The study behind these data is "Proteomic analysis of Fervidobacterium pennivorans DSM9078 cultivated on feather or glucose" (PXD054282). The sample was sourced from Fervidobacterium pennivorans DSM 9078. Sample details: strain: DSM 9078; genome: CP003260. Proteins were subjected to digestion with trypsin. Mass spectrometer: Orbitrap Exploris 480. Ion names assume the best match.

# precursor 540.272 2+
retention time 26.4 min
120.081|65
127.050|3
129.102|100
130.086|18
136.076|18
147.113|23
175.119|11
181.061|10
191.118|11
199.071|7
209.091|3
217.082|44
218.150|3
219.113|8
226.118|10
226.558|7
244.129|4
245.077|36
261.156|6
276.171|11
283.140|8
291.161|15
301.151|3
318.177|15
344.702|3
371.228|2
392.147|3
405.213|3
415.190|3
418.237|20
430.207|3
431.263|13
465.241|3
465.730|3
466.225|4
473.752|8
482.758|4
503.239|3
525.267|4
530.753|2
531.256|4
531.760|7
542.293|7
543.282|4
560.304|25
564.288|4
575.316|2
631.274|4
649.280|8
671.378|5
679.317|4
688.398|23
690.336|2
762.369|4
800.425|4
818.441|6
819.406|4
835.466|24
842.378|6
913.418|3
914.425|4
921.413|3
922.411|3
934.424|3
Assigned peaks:
129.102: y1-H2O
120.081: immonium F
217.082: a2
245.077: b2
560.304: y5
835.466: y7
688.398: y6
147.113: y1
418.237: y7++
130.086: y1-NH3
318.177: y3
431.263: y4
276.171: int(FK)
473.752: y8-H2O++
649.280: b5
531.760: prec-NH3++
542.293: y5-H2O
261.156: y2
818.441: y7-NH3
671.378: y6-NH3
482.758: y8++
631.274: b5-H2O
543.282: y5-NH3
762.369: b6
244.129: y2-NH3
344.702: y6++
392.147: b3
301.151: y3-NH3
405.213: int(EFK)
371.228: int(KEL)
Proposed peptide: DEFKELGNK
Conf.: 0.99
PTMs: none
Formula: C47H74N12O17
Intensity explained: 73%
Bonds covered: 8 of 8
From protein: Elongation factor Ts (tsf, H9UB54)
Residues: 88-96
Protein's organism: Fervidobacterium pennivorans
Measured neutral mass: 1078.529 Da